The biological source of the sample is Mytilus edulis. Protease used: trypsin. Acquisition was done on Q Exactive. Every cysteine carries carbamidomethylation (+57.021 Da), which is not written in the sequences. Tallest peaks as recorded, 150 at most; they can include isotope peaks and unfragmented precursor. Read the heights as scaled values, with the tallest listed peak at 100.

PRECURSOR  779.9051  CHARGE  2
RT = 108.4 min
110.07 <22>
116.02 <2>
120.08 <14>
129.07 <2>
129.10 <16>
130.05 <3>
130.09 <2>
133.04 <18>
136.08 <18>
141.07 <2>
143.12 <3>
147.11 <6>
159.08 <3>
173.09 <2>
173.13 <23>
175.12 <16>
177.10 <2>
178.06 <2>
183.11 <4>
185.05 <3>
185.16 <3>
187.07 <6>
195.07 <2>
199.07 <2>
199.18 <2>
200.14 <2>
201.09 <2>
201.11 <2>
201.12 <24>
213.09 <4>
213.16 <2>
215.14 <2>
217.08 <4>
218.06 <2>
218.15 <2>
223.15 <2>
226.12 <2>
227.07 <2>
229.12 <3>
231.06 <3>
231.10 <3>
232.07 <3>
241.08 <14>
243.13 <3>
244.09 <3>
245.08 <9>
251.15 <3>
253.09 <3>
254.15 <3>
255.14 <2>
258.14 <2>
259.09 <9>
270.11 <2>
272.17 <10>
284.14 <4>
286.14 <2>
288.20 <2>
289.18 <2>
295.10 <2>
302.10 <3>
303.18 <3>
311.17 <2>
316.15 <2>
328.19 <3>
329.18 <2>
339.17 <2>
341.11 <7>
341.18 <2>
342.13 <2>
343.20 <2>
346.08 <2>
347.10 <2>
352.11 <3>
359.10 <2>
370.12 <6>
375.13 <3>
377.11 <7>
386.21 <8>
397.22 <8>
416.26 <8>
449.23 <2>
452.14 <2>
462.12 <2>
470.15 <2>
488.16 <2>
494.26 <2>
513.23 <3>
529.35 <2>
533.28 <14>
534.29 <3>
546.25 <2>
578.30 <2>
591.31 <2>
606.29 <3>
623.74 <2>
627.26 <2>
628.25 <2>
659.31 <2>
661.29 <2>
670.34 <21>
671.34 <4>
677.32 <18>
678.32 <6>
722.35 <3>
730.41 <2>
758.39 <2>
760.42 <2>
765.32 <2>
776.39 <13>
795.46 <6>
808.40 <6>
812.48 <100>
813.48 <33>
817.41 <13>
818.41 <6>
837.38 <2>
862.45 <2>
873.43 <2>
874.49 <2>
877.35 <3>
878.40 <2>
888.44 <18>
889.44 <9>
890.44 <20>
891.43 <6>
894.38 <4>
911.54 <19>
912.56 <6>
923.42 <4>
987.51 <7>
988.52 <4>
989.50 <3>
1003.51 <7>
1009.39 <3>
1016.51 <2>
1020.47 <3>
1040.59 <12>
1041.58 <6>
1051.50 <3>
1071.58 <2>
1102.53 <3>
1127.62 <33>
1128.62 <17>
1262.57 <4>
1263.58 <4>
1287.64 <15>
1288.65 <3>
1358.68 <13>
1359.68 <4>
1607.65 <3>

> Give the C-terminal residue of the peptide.
R, arginine.

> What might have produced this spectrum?
1. SLACSEVPWILQR: 0.99

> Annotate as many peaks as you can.
- C(cam) immonium, 133.04
- a(2), 173.13
- y(1), 175.12
- b(2)-18, 183.11
- b(2), 201.12
- b(3)-18, 254.15
- y(2), 303.18
- internal SEV, 316.15
- internal CSE-18, 359.10
- internal CSE, 377.11
- internal PWI, 397.22
- y(3), 416.26
- y(4), 529.35
- y(6)-17, 795.46
- y(6), 812.48
- y(6) 13C, 813.48
- y(7), 911.54
- y(8), 1040.59
- y(9), 1127.62
- y(9) 13C, 1128.62
- y(10), 1287.64
- y(10) 13C, 1288.65
- y(11), 1358.68
- y(11) 13C, 1359.68